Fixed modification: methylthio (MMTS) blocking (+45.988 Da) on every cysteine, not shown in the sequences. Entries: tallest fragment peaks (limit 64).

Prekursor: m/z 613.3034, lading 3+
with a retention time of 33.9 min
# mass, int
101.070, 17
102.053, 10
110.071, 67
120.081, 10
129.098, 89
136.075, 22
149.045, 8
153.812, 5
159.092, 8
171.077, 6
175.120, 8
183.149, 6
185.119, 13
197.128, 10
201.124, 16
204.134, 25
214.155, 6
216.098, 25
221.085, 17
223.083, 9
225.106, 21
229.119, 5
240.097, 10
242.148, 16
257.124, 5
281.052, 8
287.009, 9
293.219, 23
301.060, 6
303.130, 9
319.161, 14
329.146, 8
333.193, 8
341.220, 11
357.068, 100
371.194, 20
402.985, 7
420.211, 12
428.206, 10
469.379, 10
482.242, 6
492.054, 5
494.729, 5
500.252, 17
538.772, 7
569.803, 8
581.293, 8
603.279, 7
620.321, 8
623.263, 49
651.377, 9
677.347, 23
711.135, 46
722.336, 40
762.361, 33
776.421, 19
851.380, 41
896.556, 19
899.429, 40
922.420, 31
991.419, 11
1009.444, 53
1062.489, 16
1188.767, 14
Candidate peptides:
- KGQTCVVHYVGSLTN(deam)GK [near certain, 98%]
PTMs: deamidation on N15; Chemical formula: C78H128N22O25S2; Monoisotopic mass: 1836.8862 Da; Explained intensity: 25%; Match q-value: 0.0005; Protein match: peptidylprolyl isomerase (fkbp1a, A0AAD8CW47); Observed mass: 1836.888 Da
Peak annotations:
y2: 204.134
y3: 319.161
y4: 420.211
y6: 620.321
y7: 677.347
y8: 776.421
y10²⁺: 538.772
b7: 762.361
b8: 899.429
b9: 1062.489
imm. Q: 101.070
imm. H: 110.071
imm. Y: 136.075

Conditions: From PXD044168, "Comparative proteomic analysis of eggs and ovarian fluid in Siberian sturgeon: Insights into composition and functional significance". Species of origin: Acipenser baerii. Cleaved with trypsin. Spectra from Orbitrap Exploris 480.